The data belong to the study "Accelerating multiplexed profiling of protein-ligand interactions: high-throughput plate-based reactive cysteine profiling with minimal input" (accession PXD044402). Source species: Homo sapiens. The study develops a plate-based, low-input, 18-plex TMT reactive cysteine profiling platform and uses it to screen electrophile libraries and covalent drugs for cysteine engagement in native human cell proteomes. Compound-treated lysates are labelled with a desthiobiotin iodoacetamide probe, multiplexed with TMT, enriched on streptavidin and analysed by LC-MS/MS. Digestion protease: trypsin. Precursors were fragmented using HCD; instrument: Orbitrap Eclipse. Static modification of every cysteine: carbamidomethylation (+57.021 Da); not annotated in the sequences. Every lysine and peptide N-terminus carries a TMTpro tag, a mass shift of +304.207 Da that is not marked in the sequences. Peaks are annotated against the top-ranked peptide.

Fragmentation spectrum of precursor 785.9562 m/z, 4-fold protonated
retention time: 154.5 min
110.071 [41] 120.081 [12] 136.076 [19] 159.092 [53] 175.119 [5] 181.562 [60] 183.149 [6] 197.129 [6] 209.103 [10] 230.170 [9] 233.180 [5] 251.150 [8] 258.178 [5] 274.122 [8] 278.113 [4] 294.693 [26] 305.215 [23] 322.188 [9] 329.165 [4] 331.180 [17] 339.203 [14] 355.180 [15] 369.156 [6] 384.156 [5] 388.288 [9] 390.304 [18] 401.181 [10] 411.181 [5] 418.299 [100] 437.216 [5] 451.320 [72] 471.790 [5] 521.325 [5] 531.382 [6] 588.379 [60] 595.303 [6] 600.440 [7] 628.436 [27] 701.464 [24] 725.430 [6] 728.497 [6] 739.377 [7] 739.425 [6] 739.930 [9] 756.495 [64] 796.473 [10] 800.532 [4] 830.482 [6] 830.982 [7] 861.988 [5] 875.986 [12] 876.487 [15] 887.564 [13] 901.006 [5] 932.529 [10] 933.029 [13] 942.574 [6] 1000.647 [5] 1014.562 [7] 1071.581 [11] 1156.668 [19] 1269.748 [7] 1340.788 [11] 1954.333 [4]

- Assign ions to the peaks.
  y1 (451.320), y2 (588.379), y2 2+ (294.693), y3 (701.464), y4 (800.532), y5 (887.564), y6 (1000.647), y12 2+ (901.006), b1 (418.299), b3 (628.436), b4 (756.495), b5 (942.574), b7 (1156.668), b8 (1269.748), b9 (1340.788), b10 2+ (739.425), b12 2+ (875.986), b13 2+ (932.529), a1 (390.304), a3 (600.440), a4 (728.497), internal-AH (209.103), internal-HL (251.150), internal-LC (274.122), internal-YN (278.113), internal-IAH (322.188), internal-PLQ (339.203), internal-WVD (401.181), internal-HLC (411.181), internal-DIAH (437.216), internal-PLQWVD (739.377), immonium H (110.071), immonium Y (136.076), immonium W (159.092), tag ion (305.215), b10 2+ 13C (739.930), b12 2+ 13C (876.487), b13 2+ 13C (933.029)

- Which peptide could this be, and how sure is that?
  LPLQWVDIAHLCLYNLSVIHK
Conf.: 0.99
Next best: nothing close

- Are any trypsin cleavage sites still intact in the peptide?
  None.

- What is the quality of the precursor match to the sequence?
  Referenced to the computed m/z of 785.9539, the error is +2.9 ppm.